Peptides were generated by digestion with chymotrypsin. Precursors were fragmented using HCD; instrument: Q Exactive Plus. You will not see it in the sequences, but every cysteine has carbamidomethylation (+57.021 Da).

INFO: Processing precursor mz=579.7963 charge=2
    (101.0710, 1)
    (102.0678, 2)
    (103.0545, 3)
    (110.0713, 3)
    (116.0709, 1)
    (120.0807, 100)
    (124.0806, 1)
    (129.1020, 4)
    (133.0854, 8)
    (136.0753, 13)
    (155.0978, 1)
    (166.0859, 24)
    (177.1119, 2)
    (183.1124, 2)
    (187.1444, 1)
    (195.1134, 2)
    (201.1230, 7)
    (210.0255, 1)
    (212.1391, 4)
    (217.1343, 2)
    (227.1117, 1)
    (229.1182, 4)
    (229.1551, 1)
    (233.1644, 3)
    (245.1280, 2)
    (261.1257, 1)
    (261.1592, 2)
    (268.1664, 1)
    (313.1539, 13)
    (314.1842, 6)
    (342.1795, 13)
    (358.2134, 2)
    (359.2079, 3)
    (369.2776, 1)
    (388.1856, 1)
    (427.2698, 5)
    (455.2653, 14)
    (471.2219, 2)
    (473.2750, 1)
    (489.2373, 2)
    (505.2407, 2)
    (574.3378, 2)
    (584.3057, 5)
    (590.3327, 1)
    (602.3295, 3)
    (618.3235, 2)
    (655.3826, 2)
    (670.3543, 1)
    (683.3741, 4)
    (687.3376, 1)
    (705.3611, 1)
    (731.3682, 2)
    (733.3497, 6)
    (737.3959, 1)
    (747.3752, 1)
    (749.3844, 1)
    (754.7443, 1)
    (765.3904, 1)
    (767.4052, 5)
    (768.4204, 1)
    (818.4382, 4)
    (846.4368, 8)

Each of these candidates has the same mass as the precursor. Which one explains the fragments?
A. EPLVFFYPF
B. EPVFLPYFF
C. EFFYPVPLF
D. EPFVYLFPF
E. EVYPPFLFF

The peptide is EVYPPFLFF (E).

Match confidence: 0.99
Labelled peaks: 166.0859 y1 +F; 313.1539 y2 +F; 670.3543 y5 +PFL; 767.4052 y6 +P; 229.1182 b2 +EV; 489.2373 b4 +YP; 733.3497 b6 +PF; 846.4368 b7 +L; 471.2219 b4-H2O; 201.1230 a2; 705.3611 a6; 818.4382 a7; 195.1134 int. PP; 217.1343 int. PF-CO; 233.1644 int. FL-CO; 245.1280 int. PF; 261.1592 int. FL; 342.1795 int. PPF; 358.2134 int. PFL; 455.2653 int. PPFL; 505.2407 int. YPPF; 602.3295 int. PPFLF; 120.0807 immonium F; 136.0753 immonium Y